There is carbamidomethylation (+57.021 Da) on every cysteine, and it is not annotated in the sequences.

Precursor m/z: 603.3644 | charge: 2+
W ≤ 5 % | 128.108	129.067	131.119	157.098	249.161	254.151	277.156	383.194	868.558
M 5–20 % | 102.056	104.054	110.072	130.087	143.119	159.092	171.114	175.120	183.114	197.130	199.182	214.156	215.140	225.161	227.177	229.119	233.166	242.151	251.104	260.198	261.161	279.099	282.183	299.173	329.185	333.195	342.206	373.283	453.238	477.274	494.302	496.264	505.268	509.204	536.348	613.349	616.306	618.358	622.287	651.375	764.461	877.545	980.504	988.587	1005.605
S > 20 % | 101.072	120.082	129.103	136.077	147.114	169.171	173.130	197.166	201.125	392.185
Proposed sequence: SLQLLDYLIK 99%
Monoisotopic mass: 1204.7067 Da
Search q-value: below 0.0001
Protein: Ent3p (ENT3, A0A1D8PGL6)
Location: 91-100
Precursor neutral mass: 1204.714 Da
Interpreted peaks: Imm-Q (101.072) | y1-H2O (129.103) | y1-NH3 (130.087) | Imm-Y (136.077) | y1 (147.114) | a2 (173.130) | b2-H2O (183.114) | int(LL-CO) (199.182) | b2 (201.125) | int(LQ-CO) (214.156) | int(LL) (227.177) | int(LD) (229.119) | int(LQ) (242.151) | int(YL-CO) (249.161) | int(DY-CO) (251.104) | y2 (260.198) | int(YL) (277.156) | int(DY) (279.099) | b3 (329.185) | int(LLD) (342.206) | y3 (373.283) | int(LDY) (392.185) | y8-H2O^2 (494.302) | int(LLDY) (505.268) | y4 (536.348) | y5 (651.375) | y6 (764.461) | y7 (877.545) | y8-NH3 (988.587) | y8 (1005.605)

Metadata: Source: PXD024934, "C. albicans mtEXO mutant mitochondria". The sample is from Candida albicans. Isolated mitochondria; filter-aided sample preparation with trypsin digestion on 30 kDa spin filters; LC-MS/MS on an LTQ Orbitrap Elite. Experimental condition: material: isolated mitochondria; extract: FASP trypsin digest. The protease used was trypsin. MS instrument: LTQ Orbitrap Elite | fragmentation: HCD.